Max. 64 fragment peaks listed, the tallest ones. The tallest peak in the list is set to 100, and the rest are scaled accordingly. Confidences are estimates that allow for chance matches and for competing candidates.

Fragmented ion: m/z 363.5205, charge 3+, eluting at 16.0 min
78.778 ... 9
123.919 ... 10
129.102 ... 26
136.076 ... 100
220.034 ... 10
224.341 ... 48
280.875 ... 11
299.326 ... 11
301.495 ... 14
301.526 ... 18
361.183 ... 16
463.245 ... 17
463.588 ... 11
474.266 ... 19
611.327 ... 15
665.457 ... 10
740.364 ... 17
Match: YGKEHLEGR
Match confidence: 99%
Lower-ranked matches: none found
Molecular formula: C47H73N15O15; Precursor error: -1.3 ppm; Intensity explained: 50%; Backbone bonds with an ion: 5 of 8; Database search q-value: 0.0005; Source protein: NAD(P)/FAD-dependent oxidoreductase (OGH68_14210, A0ABY6I8F8); Position in protein: 224-232; Neutral mass: 1087.540 Da
Assignments: Imm-Y 136.076 | y3 361.183 | y8(2+) 463.245 | y4 474.266 | y5 611.327 | y6 740.364

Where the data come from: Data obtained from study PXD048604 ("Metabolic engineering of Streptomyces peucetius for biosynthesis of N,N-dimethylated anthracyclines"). Organism(s): Streptomyces peucetius subsp. caesius. Cleaved with trypsin. Measured on Q Exactive HF (HCD).